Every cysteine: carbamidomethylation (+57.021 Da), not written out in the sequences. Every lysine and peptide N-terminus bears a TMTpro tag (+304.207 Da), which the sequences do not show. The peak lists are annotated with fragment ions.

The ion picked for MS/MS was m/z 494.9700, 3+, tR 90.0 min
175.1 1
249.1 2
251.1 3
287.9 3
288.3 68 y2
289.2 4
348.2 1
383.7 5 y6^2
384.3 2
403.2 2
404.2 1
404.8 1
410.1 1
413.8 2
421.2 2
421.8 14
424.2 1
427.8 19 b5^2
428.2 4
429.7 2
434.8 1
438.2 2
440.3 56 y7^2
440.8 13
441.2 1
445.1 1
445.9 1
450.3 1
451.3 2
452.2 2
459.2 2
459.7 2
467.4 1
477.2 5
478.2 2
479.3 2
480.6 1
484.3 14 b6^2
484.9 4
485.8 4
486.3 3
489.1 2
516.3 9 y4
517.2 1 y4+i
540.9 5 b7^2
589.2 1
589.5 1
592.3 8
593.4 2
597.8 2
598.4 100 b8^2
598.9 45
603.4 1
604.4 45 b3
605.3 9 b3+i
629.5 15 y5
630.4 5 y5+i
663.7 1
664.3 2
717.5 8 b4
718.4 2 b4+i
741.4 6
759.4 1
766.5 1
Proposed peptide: LADLHLLDLR
Est. probability: 99%
Mods: only the fixed ones | Elemental formula: C61[13C]7H116N16[15N]2O18 | Monoisotopic mass: 1481.8891 Da | Error: -0.6 ppm | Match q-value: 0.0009 | Precursor neutral mass: 1481.888 Da | Order not fixed by the main ion series: L1-D3, L9-R10

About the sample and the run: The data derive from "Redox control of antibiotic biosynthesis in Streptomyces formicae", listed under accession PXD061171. The sample under study is from Streptomyces formicae. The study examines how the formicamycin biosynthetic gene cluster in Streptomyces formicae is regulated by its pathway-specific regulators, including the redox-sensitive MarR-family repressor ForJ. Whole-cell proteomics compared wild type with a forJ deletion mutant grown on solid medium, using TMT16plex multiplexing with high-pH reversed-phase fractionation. Conditions of this sample: material: whole-cell biomass; medium: SFM agar; time: 5 days growth. Digestion of the proteins employed trypsin. MS2 spectra: CID, acquired on Orbitrap Eclipse. Low-resolution MS/MS; allow 0.5 m/z on fragment masses.